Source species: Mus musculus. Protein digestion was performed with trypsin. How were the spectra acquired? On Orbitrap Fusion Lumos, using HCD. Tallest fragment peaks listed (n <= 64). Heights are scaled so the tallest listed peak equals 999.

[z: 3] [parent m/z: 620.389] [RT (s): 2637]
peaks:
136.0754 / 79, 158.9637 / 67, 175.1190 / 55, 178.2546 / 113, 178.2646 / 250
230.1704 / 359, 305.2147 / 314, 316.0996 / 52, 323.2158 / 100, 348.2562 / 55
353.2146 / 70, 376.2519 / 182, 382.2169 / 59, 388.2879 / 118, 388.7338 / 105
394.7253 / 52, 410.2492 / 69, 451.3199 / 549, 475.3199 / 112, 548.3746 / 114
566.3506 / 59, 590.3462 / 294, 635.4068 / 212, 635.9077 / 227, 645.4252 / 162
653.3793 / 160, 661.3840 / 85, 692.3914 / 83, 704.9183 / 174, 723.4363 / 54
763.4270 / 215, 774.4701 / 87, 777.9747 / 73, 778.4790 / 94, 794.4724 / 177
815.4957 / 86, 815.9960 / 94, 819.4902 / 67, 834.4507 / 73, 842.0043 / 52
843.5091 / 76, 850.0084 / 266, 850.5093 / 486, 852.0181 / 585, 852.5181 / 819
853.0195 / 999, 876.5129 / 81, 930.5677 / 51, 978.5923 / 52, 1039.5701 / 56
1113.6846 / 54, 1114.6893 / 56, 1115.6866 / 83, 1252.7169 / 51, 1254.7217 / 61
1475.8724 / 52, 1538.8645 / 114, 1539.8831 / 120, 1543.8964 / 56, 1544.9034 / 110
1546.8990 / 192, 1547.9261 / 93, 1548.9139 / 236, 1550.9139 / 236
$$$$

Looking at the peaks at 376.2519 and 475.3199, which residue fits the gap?
A residue mass of 99.0684, that of valine (V), matches the observed gap of 99.0680.

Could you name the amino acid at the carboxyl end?
The residue is lysine (K).

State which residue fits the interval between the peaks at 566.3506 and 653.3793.
Gap 87.0287: serine (S), residue mass 87.0320.

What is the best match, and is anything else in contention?
  (tmtpro)-AVDALK(tmtpro)SDK(tmtpro) (almost certain)

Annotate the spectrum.
y1	451.3199
whole tag	305.2147
b3	590.3462
y6++ isotope	635.9077
y6++	635.4068
b1	376.2519
b8++	704.9183
y3	653.3793
b2	475.3199
b5	774.4701
b4	661.3840
y2	566.3506
a1	348.2562

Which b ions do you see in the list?
b1, b2, b3, b4, b5 and b8.

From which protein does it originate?
Methylglutaconyl-CoA hydratase, mitochondrial (Auh, Q9JLZ3), residues 89 to 97.

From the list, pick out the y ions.
y1, y2, y3 and y6.